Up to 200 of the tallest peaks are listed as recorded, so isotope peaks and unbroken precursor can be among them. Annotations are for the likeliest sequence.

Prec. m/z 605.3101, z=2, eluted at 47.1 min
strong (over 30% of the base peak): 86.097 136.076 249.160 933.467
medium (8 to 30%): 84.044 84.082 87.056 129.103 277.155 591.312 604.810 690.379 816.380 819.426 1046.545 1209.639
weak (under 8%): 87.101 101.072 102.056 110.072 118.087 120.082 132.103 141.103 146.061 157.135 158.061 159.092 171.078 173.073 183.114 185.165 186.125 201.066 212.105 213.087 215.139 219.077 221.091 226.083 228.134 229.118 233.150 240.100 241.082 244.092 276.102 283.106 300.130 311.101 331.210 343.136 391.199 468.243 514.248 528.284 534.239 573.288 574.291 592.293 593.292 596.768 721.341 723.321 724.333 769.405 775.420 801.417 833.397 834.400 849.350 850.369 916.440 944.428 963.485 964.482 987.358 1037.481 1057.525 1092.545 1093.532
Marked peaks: E-18 immonium at 84.044; L/I immonium at 86.097; N immonium at 87.056; L/I immonium isotope at 87.101; E immonium at 102.056; y1 at 118.087; Y immonium at 136.076; internal NE-18 at 226.083; internal LN at 228.134; y2-18 at 229.118; internal NE at 244.092; a2 at 249.160; b2 at 277.155; b3 at 391.199; y5 at 591.312; y6 at 690.379; b6 at 775.420; y7-18 at 801.417; y7 at 819.426; y8-17 at 916.440; y8 at 933.467; b8 at 963.485; b8 isotope at 964.482; y9 at 1046.545; b9 at 1092.545
Proposed sequence: YLNEVRSTEV
Reliability: secure
Alternatives: nothing close
PTMs: none
Formula: C52H84N14O19
Error: +1.6 ppm
Share of listed intensity explained: 70%
Bond coverage: 8 of 9
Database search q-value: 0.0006
From protein: Transforming growth factor-beta receptor-associated protein 1 (TGFBRAP1, Q8WUH2)
Protein positions: 431-440
Order not fixed by the main ion series: S7-T8

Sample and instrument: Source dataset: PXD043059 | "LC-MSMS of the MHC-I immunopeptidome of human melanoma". Derived from Homo sapiens. The sample: extract: MHC class I immunoprecipitated peptides. No protease step here; the peptides were measured undigested. Note that the instrument was orbitrap.